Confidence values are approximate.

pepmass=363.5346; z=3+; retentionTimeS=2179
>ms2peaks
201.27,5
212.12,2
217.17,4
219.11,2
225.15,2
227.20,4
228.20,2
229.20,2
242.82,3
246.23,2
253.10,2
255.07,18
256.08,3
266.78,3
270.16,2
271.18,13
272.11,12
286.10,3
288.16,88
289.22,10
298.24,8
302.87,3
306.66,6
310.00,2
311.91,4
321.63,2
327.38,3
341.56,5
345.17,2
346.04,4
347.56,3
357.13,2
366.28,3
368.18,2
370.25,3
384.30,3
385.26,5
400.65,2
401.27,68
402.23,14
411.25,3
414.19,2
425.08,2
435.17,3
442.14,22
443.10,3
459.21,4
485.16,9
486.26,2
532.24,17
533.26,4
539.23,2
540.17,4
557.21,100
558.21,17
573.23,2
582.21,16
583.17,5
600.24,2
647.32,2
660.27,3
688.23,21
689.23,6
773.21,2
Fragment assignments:
y2: 288.16
y3: 401.27
y4: 532.24
y4^2: 266.78
y5: 647.32
b3: 385.26
b4: 442.14
b5: 557.21
b6: 688.23
b2-NH3: 255.07
a3: 357.13
y3 isotope: 402.23
b4 isotope: 443.10
y4 isotope: 533.26
b5 isotope: 558.21
b6 isotope: 689.23
Leading candidate: DRLGDMLIR
Match confidence: 99%
Runners-up: -
Modified residues: none | Calculated monoisotopic mass: 1087.5808 Da | Mass error: +1.1 ppm | Bonds covered: 5 of 8 | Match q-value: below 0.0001 | Protein match: O-acetylserine dependent cystathionine beta-synthase (mccA, O05393) | Protein positions: 45-53 | Taxon: Bacillus subtilis | Observed mass: 1087.582 Da | Stretches of unproven order: D1-L3, I8-R9

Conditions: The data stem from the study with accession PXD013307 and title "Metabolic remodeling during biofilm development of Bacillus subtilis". The biological material was derived from Bacillus subtilis subsp. subtilis NCIB 3610 = ATCC 6051 = DSM 10. Recorded for this sample: strain: NCIB 3610; material: pellicle biofilm cells; time: 32 h. enzyme=trypsin. Fragmentation technique: HCD. Fragment tolerance: 0.5 m/z.